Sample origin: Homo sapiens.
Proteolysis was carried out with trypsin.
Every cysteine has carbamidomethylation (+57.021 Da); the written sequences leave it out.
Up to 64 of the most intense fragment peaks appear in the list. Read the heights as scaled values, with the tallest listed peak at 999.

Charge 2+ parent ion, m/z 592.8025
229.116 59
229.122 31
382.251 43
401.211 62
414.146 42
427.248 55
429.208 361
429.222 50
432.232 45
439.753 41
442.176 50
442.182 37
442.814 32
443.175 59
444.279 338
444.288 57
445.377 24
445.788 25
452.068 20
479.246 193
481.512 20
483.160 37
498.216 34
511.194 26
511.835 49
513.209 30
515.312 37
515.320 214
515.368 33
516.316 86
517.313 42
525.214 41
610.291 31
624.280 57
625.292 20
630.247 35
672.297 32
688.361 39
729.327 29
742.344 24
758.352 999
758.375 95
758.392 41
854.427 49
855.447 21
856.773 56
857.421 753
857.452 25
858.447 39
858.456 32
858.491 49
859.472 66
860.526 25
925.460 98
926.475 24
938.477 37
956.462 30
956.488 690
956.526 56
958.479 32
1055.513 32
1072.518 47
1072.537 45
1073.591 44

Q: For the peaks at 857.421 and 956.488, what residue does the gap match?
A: The step is 99.067; valine (V) has residue mass 99.068 and matches it.

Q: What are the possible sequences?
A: EVVVY[Phospho]APLSK - high

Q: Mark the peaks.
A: 229.116 [b2] | 427.248 [b4] | 429.208 [y7++] | 442.176 [VVY[Phospho] internal] | 444.279 [y4] | 511.194 [VY[Phospho]AP internal] | 513.209 [VVY[Phospho]A internal] | 515.320 [y5] | 525.214 [Y[Phospho]APL internal] | 758.352 [y6] | 857.421 [y7] | 938.477 [y8-H2O] | 956.488 [y8]